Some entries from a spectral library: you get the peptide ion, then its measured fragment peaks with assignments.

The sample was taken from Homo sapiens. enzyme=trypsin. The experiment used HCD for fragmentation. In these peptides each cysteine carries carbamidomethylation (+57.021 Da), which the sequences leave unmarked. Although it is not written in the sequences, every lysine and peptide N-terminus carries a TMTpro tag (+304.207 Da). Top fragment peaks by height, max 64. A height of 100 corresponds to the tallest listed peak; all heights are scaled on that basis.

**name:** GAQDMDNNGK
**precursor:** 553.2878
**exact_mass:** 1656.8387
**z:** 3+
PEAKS
922.424 [10] = b6, 851.456 [3] = y5, 834.426 [8] = y5-NH3, 821.442 [5],
817.405 [8], 807.395 [8] = b5, 803.418 [6], 786.356 [4],
736.428 [4] = y4, 720.386 [23], 719.399 [11] = y4-NH3, 710.436 [6],
702.375 [6], 701.394 [3], 692.436 [6], 684.366 [4],
676.360 [100] = b4, 659.333 [14] = b4-NH3, 623.291 [8], 622.388 [12] = y3,
615.344 [5], 605.360 [5] = y3-NH3, 604.377 [4] = y3-H2O, 591.343 [20],
590.341 [4], 588.333 [5], 587.349 [4], 561.333 [28] = b3,
533.339 [7] = a3, 521.331 [3], 520.305 [12], 508.343 [46] = y2,
504.821 [4], 502.295 [5], 477.305 [3], 451.322 [34] = y1,
450.302 [17], 433.275 [50] = b2, 405.280 [9] = a2, 402.216 [3],
388.289 [11], 362.237 [20] = b1, 338.684 [5], 327.093 [3],
305.216 [19] = whole tag, 281.171 [4], 247.075 [6] = int(DM), 244.093 [3] = int(QD),
233.183 [5], 231.097 [3], 230.171 [11], 230.077 [4] = int(DN),
227.067 [7], 219.080 [9] = int(DM-CO), 213.087 [4], 212.067 [7],
210.026 [4], 203.103 [3], 199.071 [6], 194.648 [6],
181.061 [4], 175.119 [3], 171.076 [5], 136.076 [4]
//
Conf.: almost certain, 99%

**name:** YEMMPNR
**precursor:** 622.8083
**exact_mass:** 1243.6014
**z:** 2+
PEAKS
1117.480 [8], 1116.479 [7], 1115.480 [7], 1114.472 [5],
1111.466 [3], 1089.615 [5], 1089.487 [100], 1088.613 [4],
1088.484 [84], 1087.609 [3], 1087.480 [73], 1084.605 [7],
1084.471 [75], 1083.471 [58], 1082.472 [22], 1072.462 [21],
1070.459 [18], 1069.454 [10], 1067.447 [16], 1066.443 [15],
1065.450 [5], 1015.444 [11], 1012.435 [4], 997.418 [5],
940.400 [6], 859.401 [25] = b4, 831.408 [8] = a4, 777.338 [9] = y6,
728.361 [48] = b3, 700.367 [8] = a3, 648.294 [41] = y5, 628.284 [4],
627.279 [4], 626.274 [3], 597.321 [39] = b2, 569.329 [5] = a2,
517.253 [11] = y4, 500.229 [11] = y4-NH3, 468.279 [13] = b1, 451.322 [7],
440.284 [7] = a1, 386.214 [26] = y3, 376.253 [4], 369.188 [52] = y3-NH3,
352.161 [14], 326.182 [9], 309.155 [5], 305.216 [11] = whole tag,
293.113 [4], 272.135 [16] = y2-NH3, 255.108 [4], 233.182 [5],
230.172 [14], 229.129 [10], 212.103 [17], 175.119 [46] = y1,
158.092 [10] = y1-NH3, 157.108 [3] = y1-H2O, 121.056 [4], 120.944 [4],
120.833 [4], 116.071 [4], 115.087 [4], 112.087 [11] = imm R-NH3
//
Conf.: almost certain, 99%

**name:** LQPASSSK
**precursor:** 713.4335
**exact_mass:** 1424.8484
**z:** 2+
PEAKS
1270.737 [31], 1269.735 [28], 1268.729 [25], 1265.721 [30],
1264.724 [24], 1263.732 [8], 1252.712 [4], 1251.722 [3],
1248.699 [4], 1247.704 [3], 1207.641 [3], 1206.630 [3],
1202.614 [4], 1201.620 [2], 1196.695 [6], 1193.682 [2],
1121.647 [7], 1008.564 [13] = y7, 991.541 [19] = y7-NH3, 990.554 [10] = y7-H2O,
975.538 [6] = b7, 888.512 [6] = b6, 880.507 [100] = y6, 862.497 [5] = y6-H2O,
836.417 [3], 834.418 [3], 809.432 [5], 801.480 [9] = b5,
783.455 [9] = y5, 733.406 [7], 725.387 [5], 723.378 [5],
719.370 [5], 704.921 [3] = prec-NH3^2+, 696.402 [5], 695.418 [3],
694.406 [9] = y4-H2O, 686.454 [4], 681.881 [12], 676.436 [3],
651.341 [5], 649.346 [3], 625.385 [19] = y3, 618.377 [3],
576.300 [3], 546.358 [78] = b2, 538.353 [16] = y2, 518.363 [14] = a2,
505.295 [5], 495.780 [3] = y7-H2O^2+, 451.321 [20] = y1, 435.327 [4],
418.300 [67] = b1, 390.305 [25] = a1, 388.289 [6], 376.253 [3],
305.215 [25] = whole tag, 304.232 [3], 256.130 [3] = int(PAS), 233.181 [8],
232.178 [5], 230.172 [19], 175.119 [6], 110.071 [4]
//
Conf.: almost certain, 99%